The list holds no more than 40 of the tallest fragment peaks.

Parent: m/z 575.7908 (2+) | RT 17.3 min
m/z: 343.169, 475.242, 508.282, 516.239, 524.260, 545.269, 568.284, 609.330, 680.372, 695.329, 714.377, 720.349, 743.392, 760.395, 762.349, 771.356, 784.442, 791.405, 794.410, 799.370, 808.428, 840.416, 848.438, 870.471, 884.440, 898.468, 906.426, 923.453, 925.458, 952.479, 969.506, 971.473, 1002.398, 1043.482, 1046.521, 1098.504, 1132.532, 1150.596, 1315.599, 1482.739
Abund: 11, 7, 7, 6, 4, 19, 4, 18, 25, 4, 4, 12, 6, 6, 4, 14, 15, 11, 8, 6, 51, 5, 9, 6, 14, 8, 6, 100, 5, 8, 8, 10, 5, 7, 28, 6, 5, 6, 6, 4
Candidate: NLDQATRVAY (high)
Chemical formula: C49H79N15O17 | Error: -9.4 ppm | Matched intensity: 51% | Backbone bonds with an ion: 7 of 9 | Neutral mass: 1149.567 Da
Assignments:
- y4, 508.282
- y5, 609.330
- y6, 680.372
- y7, 808.428
- y8, 923.453
- b8, 898.468
- b9, 969.506
- y7-NH3, 791.405
- y8-NH3, 906.426
- b9-NH3, 952.479
- a8, 870.471

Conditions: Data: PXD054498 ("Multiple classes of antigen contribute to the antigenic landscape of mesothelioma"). organism=Homo sapiens. The sample: material: pleural effusion cells; clinical group: epithelioid malignant pleural mesothelioma; extract: HLA class I peptides (W6/32 immunoprecipitation). A protease was not used on the sample before the peptides were measured. The instrument in this experiment was Bruker Daltonics timsTOF series.